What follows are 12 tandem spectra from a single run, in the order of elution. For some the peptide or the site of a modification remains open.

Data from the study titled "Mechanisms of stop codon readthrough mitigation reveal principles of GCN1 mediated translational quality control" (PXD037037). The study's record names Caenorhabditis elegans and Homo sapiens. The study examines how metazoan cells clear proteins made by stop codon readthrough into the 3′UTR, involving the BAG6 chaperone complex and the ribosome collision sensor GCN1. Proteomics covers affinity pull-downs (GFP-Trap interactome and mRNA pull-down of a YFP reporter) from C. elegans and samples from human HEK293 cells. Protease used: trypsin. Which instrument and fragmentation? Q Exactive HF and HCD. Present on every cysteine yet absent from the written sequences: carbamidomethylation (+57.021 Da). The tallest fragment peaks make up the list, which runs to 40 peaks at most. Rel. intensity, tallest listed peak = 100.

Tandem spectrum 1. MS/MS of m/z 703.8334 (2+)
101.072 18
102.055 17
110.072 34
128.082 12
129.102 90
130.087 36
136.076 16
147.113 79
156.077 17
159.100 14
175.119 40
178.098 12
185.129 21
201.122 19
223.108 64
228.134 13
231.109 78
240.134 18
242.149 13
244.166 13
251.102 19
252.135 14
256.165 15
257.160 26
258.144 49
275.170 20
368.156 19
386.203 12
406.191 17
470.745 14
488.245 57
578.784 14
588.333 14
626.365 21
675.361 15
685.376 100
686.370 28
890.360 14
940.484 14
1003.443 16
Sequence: SYSEHQSALEQK (prob. 99%)
Matched peaks: 147.113 = y1 +K | 275.170 = y2 +Q | 588.333 = y5 +ALE | 675.361 = y6 +S | 940.484 = y8 +HQ | 470.745 = y8(2+) | 578.784 = y10(2+) +SE | 251.102 = b2 +SY | 890.360 = b8 | 1003.443 = b9 +L | 129.102 = y1-H2O | 130.087 = y1-NH3 | 257.160 = y2-H2O | 258.144 = y2-NH3 | 386.203 = y3-H2O | 223.108 = a2 | 101.072 = immonium Q | 102.055 = immonium E | 110.072 = immonium H | 136.076 = immonium Y

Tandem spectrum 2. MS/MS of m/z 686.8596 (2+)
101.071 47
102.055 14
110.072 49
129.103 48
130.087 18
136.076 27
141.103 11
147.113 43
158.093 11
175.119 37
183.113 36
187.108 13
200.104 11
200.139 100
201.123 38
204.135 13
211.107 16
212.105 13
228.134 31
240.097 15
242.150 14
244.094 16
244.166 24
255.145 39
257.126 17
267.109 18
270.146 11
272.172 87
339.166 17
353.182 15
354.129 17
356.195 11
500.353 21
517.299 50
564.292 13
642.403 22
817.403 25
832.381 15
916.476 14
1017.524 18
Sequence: NIQTVDNAPATTK (prob. 99%)
Matched peaks: 147.113 = y1 +K | 517.299 = y5 | 817.403 = y8 +DNA | 916.476 = y9 +V | 1017.524 = y10 +T | 228.134 = b2 +NI | 356.195 = b3 +Q | 129.103 = y1-H2O | 130.087 = y1-NH3 | 564.292 = y11-H2O(2+) | 211.107 = b2-NH3 | 339.166 = b3-NH3 | 200.139 = a2 | 270.146 = int(PAT) | 101.071 = immonium Q

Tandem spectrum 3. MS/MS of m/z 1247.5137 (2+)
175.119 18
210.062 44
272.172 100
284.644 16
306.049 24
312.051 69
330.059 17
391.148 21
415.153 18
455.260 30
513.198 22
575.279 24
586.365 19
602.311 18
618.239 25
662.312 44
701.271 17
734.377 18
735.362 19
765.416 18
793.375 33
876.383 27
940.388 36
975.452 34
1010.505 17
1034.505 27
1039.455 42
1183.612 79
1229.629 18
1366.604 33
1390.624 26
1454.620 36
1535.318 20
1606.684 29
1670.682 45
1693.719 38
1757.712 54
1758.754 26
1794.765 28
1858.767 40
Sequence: SSDTSSATSSESNDVVMM(+15.99)SSSEPR (prob. 55%); else SSDTSSATSSESNDVVM(+15.99)MSSSEPR (prob. 35%)
Matched peaks (top candidate): 175.119 = y1 +R | 272.172 = y2 +P | 575.279 = y5 +SSE | 662.312 = y6 +S | 940.388 = y8 +MM(+15.99) | 1039.455 = y9 +V | 1454.620 = y13 | 1670.682 = y15 +SE | 1757.712 = y16 +S | 1858.767 = y17 +T | 391.148 = b4 | 876.383 = y8-CH4SO | 975.452 = y9-CH4SO | 1390.624 = y13-CH4SO | 618.239 = b7-H2O

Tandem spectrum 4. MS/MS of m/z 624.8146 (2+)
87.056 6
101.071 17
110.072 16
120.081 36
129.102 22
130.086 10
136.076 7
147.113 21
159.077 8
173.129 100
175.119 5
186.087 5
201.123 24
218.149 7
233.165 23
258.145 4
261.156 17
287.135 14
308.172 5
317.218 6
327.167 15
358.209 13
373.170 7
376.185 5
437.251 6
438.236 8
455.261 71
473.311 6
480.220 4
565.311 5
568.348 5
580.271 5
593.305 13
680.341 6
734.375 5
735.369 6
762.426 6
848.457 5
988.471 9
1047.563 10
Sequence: LFGNDNDGVVAK (prob. 90%)
Matched peaks: 147.113 = y1 +K | 218.149 = y2 +A | 317.218 = y3 +V | 473.311 = y5 +GV | 988.471 = y10 | 261.156 = b2 +LF | 129.102 = y1-H2O | 130.086 = y1-NH3 | 201.123 = y2-NH3 | 233.165 = a2 | 87.056 = immonium N | 120.081 = immonium F
Likely co-fragmented peptide: SIGDIGHLPPNK, charge 2, m/z 624.34; its peaks: 258.145 = b3 | 358.209 = y3 | 373.170 = b4 | 455.261 = y4 | 568.348 = y5 | 762.426 = y7 | 1047.563 = y10

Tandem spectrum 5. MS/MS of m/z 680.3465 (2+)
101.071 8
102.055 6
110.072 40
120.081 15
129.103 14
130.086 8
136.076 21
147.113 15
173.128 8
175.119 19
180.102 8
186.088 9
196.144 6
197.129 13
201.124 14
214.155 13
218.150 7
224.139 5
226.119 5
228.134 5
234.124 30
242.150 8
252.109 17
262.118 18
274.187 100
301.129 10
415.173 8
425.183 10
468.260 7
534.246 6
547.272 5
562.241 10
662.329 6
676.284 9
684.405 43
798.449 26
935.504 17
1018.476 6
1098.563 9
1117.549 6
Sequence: NFYHNPVVDVR (prob. 99%)
Matched peaks: 175.119 = y1 +R | 274.187 = y2 +V | 684.405 = y6 | 798.449 = y7 +N | 935.504 = y8 +H | 468.260 = y8(2+) | 1098.563 = y9 +Y | 262.118 = b2 +NF | 425.183 = b3 +Y | 562.241 = b4 +H | 676.284 = b5 +N | 234.124 = a2 | 534.246 = a4 | 197.129 = int(PV) | 252.109 = int(HN) | 301.129 = int(YH) | 415.173 = int(YHN) | 110.072 = immonium H | 120.081 = immonium F | 136.076 = immonium Y

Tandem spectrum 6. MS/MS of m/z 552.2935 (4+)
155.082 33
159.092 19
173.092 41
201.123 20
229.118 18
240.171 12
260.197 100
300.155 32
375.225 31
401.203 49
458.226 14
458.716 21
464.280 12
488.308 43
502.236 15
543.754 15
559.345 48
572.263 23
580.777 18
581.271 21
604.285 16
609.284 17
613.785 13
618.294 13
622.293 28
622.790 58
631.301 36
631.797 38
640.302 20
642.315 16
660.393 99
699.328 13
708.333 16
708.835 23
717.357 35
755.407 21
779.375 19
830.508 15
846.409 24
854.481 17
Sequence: QTASHTGIHSTGTPGITALDIK (prob. 90%)
Matched peaks: 260.197 = y2 +IK | 375.225 = y3 +D | 488.308 = y4 +L | 559.345 = y5 +A | 660.393 = y6 +T | 464.280 = y9(2+) +PGI | 640.302 = b13(2+) | 779.375 = b8-NH3 | 458.226 = b9-H2O(2+) | 458.716 = b9-NH3(2+) | 502.236 = b10-NH3(2+) | 580.777 = b12-H2O(2+) | 581.271 = b12-NH3(2+) | 631.301 = b13-H2O(2+) | 631.797 = b13-NH3(2+) | 708.333 = b15-H2O(2+) | 708.835 = b15-NH3(2+) | 155.082 = int(PG) | 173.092 = int(TA) | 201.123 = int(LD-CO) | 229.118 = int(LD) | 300.155 = int(ALD) | 401.203 = int(TALD)

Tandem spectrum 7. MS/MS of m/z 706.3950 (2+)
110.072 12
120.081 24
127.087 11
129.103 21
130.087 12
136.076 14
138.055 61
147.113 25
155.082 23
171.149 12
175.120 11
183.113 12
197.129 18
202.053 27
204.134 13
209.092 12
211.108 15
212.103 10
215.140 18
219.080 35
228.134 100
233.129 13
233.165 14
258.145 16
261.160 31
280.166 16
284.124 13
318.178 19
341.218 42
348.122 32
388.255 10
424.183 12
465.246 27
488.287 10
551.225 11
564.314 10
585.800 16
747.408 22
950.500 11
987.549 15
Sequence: EPVVSNALDVIQK (prob. 90%)
Matched peaks: 147.113 = y1 +K | 388.255 = y3 +IQ | 987.549 = y9 | 129.103 = y1-H2O | 130.087 = y1-NH3 | 258.145 = y2-NH3 | 209.092 = b2-H2O

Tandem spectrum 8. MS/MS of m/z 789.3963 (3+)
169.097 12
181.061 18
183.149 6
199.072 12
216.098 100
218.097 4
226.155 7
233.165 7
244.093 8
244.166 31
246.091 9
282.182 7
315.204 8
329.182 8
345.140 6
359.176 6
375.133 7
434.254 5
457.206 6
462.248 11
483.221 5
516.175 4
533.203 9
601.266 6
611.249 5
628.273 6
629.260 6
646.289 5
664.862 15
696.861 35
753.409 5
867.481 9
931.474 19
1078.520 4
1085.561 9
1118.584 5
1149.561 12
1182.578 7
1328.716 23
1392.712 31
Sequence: SQIGTENMIPIGGHPQM(+15.99)MIAPK (prob. 45%); else SQIGTENMIPIGGHPQMM(+15.99)IAPK (prob. 45%)
Matched peaks (top candidate): 244.166 = y2 +PK | 315.204 = y3 +A | 931.474 = y8 | 1182.578 = y11 +GGH | 1392.712 = y13 +PI | 696.861 = y13(2+) | 753.409 = y14(2+) +I | 216.098 = b2 +SQ | 329.182 = b3 +I | 226.155 = y2-H2O | 867.481 = y8-CH4SO | 1118.584 = y11-CH4SO | 1328.716 = y13-CH4SO | 664.862 = y13-CH4SO(2+) | 199.072 = b2-NH3 | 169.097 = int(AP) | 218.097 = int(NM-CO) | 244.093 = int(EN) | 246.091 = int(NM) | 282.182 = int(IAP) | 345.140 = int(TEN) | 359.176 = int(NMI) | 375.133 = int(ENM) | 462.248 = int(PIGGH)

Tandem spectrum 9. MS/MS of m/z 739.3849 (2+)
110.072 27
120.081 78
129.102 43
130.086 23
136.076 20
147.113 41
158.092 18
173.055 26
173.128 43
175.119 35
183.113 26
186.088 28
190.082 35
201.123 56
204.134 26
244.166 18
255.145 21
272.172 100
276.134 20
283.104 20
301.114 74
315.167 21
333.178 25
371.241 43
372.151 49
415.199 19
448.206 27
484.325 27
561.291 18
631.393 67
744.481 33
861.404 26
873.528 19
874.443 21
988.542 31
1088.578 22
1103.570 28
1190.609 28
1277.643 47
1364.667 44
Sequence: ISSSDDEIFLVPR (prob. 99%)
Matched peaks: 175.119 = y1 +R | 272.172 = y2 +P | 371.241 = y3 +V | 484.325 = y4 +L | 631.393 = y5 +F | 744.481 = y6 +I | 873.528 = y7 +E | 988.542 = y8 +D | 1103.570 = y9 +D | 1190.609 = y10 +S | 1277.643 = y11 +S | 1364.667 = y12 +S | 201.123 = b2 +IS | 158.092 = y1-NH3 | 255.145 = y2-NH3 | 183.113 = b2-H2O | 173.128 = a2 | 120.081 = immonium F

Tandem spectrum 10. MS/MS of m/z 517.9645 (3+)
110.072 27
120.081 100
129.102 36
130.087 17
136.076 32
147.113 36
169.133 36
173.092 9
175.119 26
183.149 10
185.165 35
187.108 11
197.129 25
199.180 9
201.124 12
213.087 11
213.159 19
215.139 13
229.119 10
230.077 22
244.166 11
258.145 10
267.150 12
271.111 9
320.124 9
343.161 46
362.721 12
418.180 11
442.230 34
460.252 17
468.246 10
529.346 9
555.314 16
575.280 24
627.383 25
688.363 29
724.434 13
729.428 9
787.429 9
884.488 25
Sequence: VINDILPVLDANQK (prob. 99%)
Matched peaks: 147.113 = y1 +K | 460.252 = y4 +ANQ | 575.280 = y5 +D | 688.363 = y6 +L | 787.429 = y7 +V | 884.488 = y8 +P | 213.159 = b2 +VI | 442.230 = b4 +ND | 555.314 = b5 +I | 129.102 = y1-H2O | 130.087 = y1-NH3 | 258.145 = y2-NH3 | 185.165 = a2 | 343.161 = int(IND)

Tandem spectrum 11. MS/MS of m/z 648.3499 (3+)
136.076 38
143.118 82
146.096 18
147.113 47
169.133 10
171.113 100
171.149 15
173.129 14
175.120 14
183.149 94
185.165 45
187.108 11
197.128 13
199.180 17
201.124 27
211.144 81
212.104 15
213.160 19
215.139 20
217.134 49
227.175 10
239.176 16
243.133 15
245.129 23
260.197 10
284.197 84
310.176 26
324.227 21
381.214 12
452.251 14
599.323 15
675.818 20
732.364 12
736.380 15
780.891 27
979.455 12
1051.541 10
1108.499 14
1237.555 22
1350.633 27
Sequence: AVIVPLLEENEHFAAYK (prob. 99%)
Matched peaks: 147.113 = y1 +K | 310.176 = y2 +Y | 381.214 = y3 +A | 452.251 = y4 +A | 599.323 = y5 +F | 736.380 = y6 +H | 979.455 = y8 +NE | 1108.499 = y9 +E | 1237.555 = y10 +E | 1350.633 = y11 +L | 675.818 = y11(2+) | 732.364 = y12(2+) +L | 780.891 = y13(2+) +P | 171.113 = b2 +AV | 284.197 = b3 +I | 143.118 = a2 | 169.133 = int(VP-CO) | 183.149 = int(PL-CO) | 185.165 = int(VI-CO) | 197.128 = int(VP) | 199.180 = int(LL-CO) | 211.144 = int(PL) | 213.160 = int(VI) | 215.139 = int(LE-CO) | 227.175 = int(LL) | 243.133 = int(LE) | 324.227 = int(PLL) | 136.076 = immonium Y

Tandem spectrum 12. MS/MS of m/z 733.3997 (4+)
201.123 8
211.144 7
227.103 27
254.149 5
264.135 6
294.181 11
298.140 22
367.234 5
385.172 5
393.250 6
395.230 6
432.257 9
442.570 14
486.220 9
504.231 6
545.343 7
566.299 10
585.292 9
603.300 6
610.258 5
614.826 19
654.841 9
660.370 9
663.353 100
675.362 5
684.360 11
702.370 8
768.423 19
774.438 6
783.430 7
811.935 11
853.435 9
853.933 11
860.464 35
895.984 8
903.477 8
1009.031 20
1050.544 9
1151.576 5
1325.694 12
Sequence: VVVTSDTVIPEAPSPIPPPAQFEEVRR (prob. 90%)
Matched peaks: 566.299 = y9(2+) | 614.826 = y10(2+) +P | 1325.694 = y11 +P | 663.353 = y11(2+) | 442.570 = y11(3+) | 768.423 = y13(2+) +PI | 811.935 = y14(2+) +S | 860.464 = y15(2+) +P | 895.984 = y16(2+) +A | 1009.031 = y18(2+) +PE | 702.370 = b7 | 654.841 = y11-NH3(2+) | 684.360 = b7-H2O | 783.430 = b8-H2O | 201.123 = int(VT) | 211.144 = int(IP) | 227.103 = int(PE) | 298.140 = int(PEA) | 385.172 = int(EAPS) | 395.230 = int(PSPI)